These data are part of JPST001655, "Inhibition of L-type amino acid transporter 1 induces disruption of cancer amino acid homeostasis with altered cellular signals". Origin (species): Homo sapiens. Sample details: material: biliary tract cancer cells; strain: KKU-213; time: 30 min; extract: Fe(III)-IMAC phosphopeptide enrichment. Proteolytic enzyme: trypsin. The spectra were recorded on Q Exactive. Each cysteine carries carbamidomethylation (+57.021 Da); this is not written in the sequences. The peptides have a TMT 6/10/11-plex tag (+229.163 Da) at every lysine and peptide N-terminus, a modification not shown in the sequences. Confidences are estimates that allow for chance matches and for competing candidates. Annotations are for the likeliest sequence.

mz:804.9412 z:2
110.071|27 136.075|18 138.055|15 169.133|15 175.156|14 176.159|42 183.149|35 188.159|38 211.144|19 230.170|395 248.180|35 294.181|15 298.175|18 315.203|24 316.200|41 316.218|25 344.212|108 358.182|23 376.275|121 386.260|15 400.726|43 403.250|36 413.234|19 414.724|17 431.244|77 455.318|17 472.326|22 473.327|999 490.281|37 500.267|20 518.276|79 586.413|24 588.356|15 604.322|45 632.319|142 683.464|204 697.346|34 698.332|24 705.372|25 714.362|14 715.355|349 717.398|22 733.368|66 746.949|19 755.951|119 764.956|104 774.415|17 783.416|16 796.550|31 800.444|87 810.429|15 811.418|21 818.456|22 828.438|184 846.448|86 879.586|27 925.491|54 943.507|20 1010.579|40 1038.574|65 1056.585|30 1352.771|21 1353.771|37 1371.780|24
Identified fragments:
473.327,y2+
230.170,intact tag
715.355,b5-H3PO4+
683.464,y4+
828.438,b6-H3PO4+
632.319,b4+
376.275,y1+
755.951,parent-H3PO4++
344.212,b1+
518.276,b3+
431.244,b2+
1038.574,b8-H3PO4+
925.491,b7-H3PO4+
604.322,a4+
490.281,a3+
403.250,a2+
183.149,internal LP-CO
796.550,y5+
879.586,y6-H3PO4+
316.218,a1+
586.413,y3+
500.267,b3-H2O+
413.234,b2-H2O+
211.144,internal LP
455.318,y2-H2O+
Matches: {"NSSNT(ph)LPIPK": 0.99}
Monoisotopic mass: 1607.8690 Da | Explained intensity: 73% | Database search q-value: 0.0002 | Taxon: Homo sapiens | Measured neutral mass: 1607.868 Da | Residues whose order the peaks leave open: none